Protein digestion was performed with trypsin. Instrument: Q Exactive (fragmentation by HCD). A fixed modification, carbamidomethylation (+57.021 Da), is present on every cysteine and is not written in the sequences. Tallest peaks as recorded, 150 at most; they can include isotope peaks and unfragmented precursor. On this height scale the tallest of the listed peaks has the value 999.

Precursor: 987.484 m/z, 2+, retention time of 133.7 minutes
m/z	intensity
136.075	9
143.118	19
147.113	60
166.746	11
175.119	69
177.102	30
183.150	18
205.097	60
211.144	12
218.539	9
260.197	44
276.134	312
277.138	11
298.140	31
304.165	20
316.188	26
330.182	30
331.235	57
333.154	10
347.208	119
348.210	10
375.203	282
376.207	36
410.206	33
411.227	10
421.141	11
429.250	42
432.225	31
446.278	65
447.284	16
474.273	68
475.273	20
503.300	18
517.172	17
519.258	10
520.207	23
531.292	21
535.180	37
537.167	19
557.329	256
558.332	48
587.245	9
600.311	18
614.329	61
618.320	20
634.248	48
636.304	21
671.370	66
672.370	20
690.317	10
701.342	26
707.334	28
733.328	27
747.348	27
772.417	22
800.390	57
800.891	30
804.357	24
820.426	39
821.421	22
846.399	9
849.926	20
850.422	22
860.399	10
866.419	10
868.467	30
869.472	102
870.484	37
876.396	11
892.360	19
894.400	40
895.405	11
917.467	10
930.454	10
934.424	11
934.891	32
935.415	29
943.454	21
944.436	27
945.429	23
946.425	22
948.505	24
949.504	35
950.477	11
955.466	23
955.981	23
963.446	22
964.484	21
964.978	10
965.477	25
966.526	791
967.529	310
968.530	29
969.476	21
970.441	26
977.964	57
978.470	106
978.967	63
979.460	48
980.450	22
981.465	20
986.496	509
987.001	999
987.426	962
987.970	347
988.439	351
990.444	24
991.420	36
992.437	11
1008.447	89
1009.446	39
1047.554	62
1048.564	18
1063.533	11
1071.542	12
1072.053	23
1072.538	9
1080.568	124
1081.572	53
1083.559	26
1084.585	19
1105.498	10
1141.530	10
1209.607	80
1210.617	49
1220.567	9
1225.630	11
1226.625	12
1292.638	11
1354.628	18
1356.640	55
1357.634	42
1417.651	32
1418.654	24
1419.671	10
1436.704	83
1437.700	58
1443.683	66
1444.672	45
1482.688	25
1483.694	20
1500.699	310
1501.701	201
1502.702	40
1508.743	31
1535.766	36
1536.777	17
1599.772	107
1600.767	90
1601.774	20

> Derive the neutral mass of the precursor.
Neutral mass: 1972.953 Da; formula: (m/z − 1.00728) × 2.

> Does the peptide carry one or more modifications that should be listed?
Yes. To be listed: oxidation on M8.

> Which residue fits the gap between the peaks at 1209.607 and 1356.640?
They sit 147.033 apart, and that matches methionine (M) with oxidation (residue mass 147.035).

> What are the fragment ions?
147.113 y1, 177.102 a2, 205.097 b2, 260.197 y2, 276.134 b3, 277.138 b3 iso1, 298.140 internal-PEA, 331.235 y3, 347.208 a4, 348.210 a4 iso1, 375.203 b4, 376.207 b4 iso1, 410.206 internal-NPPT, 421.141 internal-GSM(ox)E, 446.278 a5, 447.284 a5 iso1, 474.273 b5, 475.273 b5 iso1, 503.300 a6, 531.292 b6, 557.329 y5, 558.332 y5 iso1, 600.311 b7-H2O, 618.320 b7, 671.370 y6, 672.370 y6 iso1, 747.348 b8-H2O, 772.417 y7, 800.390 y15++, 800.891 y15++ iso1, 849.926 y16++, 850.422 y16++ iso1, 869.472 y8, 876.396 b9-H2O, 894.400 b9, 895.405 b9 iso1, 948.505 y9-H2O, 949.504 y9-NH3, 966.526 y9, 967.529 y9 iso1, 968.530 y9 iso2, 978.470 precursor-H2O++, 978.967 precursor-H2O++ iso1, 980.450 a10, 990.444 b10-H2O, 991.420 b10-NH3, 1008.447 b10, 1009.446 b10 iso1, 1063.533 y10-NH3, 1080.568 y10, 1081.572 y10 iso1, 1105.498 b11, 1209.607 y11, 1210.617 y11 iso1, 1356.640 y12, 1357.634 y12 iso1, 1417.651 b14, 1418.654 b14 iso1, 1436.704 y14-CH4SO, 1437.700 y14-CH4SO iso1, 1443.683 y13, 1482.688 y14-H2O, 1483.694 y14-H2O iso1, 1500.699 y14, 1501.701 y14 iso1, 1502.702 y14 iso2, 1535.766 y15-CH4SO, 1536.777 y15-CH4SO iso1, 1599.772 y15, 1600.767 y15 iso1, 1601.774 y15 iso2

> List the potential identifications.
GFAVVGSM(ox)ENPPTNPEAIK
P(correct): 0.99

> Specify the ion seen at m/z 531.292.
The identity of the m/z 531.292 peak is b6: the first 6 residues (GFAVVG), charge 1+.

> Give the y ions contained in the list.
y1, y2, y3, y5, y6, y7, y8, y9, y10, y11, y12, y13, y14, y15 and y16.